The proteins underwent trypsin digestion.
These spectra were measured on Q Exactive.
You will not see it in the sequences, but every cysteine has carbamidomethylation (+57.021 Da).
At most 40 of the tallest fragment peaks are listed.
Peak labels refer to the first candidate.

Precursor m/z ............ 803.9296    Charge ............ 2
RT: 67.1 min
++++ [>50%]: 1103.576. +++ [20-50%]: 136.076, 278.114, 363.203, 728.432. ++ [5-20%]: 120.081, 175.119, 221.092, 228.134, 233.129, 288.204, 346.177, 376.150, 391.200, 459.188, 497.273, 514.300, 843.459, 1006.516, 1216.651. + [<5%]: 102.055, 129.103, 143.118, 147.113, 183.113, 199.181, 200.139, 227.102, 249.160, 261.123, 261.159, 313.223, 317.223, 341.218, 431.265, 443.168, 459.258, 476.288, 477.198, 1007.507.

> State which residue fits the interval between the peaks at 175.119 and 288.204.
The distance between the peaks is 113.085, which fits the residue mass of leucine or isoleucine (L/I), 113.084.

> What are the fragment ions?
175.119 is y1 +R, 288.204 is y2 +L, 514.300 is y4 +PE, 728.432 is y6 +TI, 843.459 is y7 +D, 1006.516 is y8 +Y, 1103.576 is y9 +P, 1216.651 is y10 +L, 221.092 is b2 +YG, 278.114 is b3 +G, 391.200 is b4 +L, 497.273 is y4-NH3, 363.203 is a4, 227.102 is PE internal, 228.134 is GGL internal, 233.129 is PY-CO internal, 261.123 is PY internal, 341.218 is GGLL internal, 376.150 is PYD internal, 477.198 is PYDT internal, 102.055 is immonium E, 136.076 is immonium Y

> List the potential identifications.
YGGLLPYDTIPELR [confident, 99%]

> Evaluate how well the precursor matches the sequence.
The calculated m/z is 803.9274, so the error is +2.7 ppm.